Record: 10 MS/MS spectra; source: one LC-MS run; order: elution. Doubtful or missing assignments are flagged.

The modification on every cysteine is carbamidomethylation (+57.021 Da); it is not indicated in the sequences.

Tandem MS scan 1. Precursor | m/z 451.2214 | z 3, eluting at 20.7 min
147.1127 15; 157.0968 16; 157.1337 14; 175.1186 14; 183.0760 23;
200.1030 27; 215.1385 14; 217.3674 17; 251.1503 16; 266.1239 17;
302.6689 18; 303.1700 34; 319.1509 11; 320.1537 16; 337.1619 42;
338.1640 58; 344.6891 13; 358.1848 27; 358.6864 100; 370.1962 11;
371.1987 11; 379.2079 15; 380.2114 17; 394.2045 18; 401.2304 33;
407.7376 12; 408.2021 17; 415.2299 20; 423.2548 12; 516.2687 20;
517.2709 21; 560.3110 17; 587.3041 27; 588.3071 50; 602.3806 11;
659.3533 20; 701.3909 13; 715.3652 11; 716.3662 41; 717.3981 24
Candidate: none found

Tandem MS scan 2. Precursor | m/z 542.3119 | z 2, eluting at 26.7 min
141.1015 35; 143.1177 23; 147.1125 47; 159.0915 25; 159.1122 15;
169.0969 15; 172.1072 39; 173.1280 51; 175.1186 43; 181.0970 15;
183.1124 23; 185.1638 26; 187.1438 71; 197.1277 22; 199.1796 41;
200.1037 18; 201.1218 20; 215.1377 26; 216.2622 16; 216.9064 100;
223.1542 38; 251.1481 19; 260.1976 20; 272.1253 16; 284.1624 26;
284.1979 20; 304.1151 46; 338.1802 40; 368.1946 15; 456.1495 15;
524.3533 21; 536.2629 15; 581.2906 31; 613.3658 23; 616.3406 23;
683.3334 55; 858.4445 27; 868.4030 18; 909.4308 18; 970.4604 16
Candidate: none found

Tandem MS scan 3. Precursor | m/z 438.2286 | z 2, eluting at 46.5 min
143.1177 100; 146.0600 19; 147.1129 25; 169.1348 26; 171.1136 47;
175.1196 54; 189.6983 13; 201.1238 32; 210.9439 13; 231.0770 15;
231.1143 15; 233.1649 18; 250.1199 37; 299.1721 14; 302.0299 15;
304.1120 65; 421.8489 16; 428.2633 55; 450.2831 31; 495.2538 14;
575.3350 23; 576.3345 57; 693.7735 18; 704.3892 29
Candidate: no peptide assigned

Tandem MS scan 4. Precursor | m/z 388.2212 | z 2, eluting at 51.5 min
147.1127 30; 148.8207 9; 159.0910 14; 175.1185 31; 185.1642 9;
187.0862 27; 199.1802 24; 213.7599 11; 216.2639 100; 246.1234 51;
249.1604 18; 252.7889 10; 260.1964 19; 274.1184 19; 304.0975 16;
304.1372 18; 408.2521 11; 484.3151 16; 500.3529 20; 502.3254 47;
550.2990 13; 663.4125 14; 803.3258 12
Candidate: unidentified

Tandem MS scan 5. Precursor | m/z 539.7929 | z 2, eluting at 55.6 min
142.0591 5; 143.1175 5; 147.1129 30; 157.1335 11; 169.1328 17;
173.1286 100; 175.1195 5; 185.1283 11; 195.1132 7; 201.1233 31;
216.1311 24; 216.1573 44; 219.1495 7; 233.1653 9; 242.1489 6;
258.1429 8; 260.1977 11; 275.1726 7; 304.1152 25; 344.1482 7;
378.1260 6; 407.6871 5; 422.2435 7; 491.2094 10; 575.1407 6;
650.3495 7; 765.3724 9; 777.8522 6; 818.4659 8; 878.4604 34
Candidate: TVIDDFIQK
Conf.: 90%
Also possible: none found
Mods: none; Matched intensity: 53%; Protein match: Cytoplasmic dynein 2 heavy chain 1 (DYNC2H1, A0AAA9TWT4); Protein positions: 917-925
Peak assignments: 147.11 y_1; 173.13 a_2; 201.12 b_2; 242.15 IQ internal; 258.14 y_2-NH3; 275.17 y_2; 378.13 DDF internal; 491.21 IDDF internal; 650.35 y_5; 765.37 y_6; 878.46 y_7

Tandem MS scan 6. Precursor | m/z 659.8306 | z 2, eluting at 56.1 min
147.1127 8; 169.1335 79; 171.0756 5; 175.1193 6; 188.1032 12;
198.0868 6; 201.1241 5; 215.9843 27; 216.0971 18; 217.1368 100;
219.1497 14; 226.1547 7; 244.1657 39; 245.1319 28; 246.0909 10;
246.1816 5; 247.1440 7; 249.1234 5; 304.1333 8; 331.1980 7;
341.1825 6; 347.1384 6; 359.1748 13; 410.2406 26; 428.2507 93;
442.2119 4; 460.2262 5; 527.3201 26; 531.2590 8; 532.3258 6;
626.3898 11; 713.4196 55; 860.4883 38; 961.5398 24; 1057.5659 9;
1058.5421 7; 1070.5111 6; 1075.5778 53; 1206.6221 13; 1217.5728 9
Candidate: no peptide assigned
Several fragments fit a peptide of similar m/z: IMNTFSVVPSPK, 2+, precursor 660.35. Ions: 147.11 y_1; 244.17 y_2; 245.13 b_2; 331.20 y_3; 359.17 b_3; 428.25 y_4; 460.23 b_4; 527.32 y_5; 626.39 y_6; 713.42 y_7; 860.49 y_8; 961.54 y_9; 1075.58 y_10; 1206.62 y_11

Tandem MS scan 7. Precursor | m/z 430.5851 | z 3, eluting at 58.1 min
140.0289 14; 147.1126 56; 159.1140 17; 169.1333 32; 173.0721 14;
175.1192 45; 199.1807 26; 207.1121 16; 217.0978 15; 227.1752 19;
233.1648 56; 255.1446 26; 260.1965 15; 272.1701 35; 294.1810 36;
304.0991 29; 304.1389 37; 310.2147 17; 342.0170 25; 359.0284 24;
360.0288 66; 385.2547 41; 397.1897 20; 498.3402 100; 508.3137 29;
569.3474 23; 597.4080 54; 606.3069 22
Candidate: KMAQFSVLLPR
Conf.: 98%
Also possible: none found
Mods: none; Matched intensity: 36%; Protein match: S-methyl-5'-thioadenosine phosphorylase (MTAP, Q3MHF7); Protein positions: 272-282
Peak assignments: 175.12 y_1; 255.14 y_2-NH3; 272.17 y_2; 385.25 y_3; 498.34 y_4; 597.41 y_5; 606.31 b_5

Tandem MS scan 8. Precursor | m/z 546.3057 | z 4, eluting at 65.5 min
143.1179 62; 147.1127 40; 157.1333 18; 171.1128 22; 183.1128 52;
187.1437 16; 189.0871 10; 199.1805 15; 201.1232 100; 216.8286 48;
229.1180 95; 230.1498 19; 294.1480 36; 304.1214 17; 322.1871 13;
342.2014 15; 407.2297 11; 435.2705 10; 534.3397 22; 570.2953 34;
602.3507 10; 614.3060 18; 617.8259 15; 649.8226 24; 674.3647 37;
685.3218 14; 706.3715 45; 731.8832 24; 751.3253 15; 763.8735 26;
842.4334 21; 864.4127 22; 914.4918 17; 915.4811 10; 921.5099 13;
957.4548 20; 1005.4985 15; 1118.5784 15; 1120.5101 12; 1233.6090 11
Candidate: AVESLKPSIETLSTDLHTIK
Conf.: 35%
Also possible: none found
Peak assignments: 143.12 a_2; 147.11 y_1; 171.11 b_2; 914.49 y_8

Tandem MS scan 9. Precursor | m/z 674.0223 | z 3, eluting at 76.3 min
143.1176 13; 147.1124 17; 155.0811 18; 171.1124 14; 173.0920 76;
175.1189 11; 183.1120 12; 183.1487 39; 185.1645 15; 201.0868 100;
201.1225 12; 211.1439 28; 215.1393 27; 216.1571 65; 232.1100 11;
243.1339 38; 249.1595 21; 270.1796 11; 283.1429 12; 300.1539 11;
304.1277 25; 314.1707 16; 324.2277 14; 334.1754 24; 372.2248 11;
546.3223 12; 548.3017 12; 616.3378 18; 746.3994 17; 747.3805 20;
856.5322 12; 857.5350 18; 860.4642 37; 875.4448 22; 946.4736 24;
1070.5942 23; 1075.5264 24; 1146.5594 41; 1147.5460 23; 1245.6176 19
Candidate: no confident match
Several fragments fit a peptide of similar m/z: AELEYGLVAEAEAEAAEKK, 3+, precursor 674.34. Ions: 147.11 y_1; 201.09 b_2; 314.17 b_3; 546.32 y_5; 746.40 y_7; 875.44 b_8; 1075.53 b_10; 1146.56 y_11

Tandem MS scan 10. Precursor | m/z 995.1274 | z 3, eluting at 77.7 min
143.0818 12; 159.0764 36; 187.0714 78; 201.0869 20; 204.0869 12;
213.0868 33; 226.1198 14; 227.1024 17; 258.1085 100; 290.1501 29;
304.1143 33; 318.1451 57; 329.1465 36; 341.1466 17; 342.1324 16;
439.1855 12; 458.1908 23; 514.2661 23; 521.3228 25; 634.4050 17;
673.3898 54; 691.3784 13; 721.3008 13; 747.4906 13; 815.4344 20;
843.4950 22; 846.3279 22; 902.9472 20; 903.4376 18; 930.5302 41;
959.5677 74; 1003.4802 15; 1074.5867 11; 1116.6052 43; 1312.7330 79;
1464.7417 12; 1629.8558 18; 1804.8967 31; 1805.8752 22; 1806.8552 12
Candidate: not identified

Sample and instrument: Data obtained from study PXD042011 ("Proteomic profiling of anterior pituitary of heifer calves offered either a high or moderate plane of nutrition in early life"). Source organism: Bos taurus. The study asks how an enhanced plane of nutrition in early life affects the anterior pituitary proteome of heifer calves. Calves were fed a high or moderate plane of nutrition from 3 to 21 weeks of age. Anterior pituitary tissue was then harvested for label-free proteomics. Sample conditions: material: anterior pituitary; time: 21 weeks of age. Enzyme: trypsin. Peptides were fragmented with HCD and the spectra were recorded on Q Exactive HF.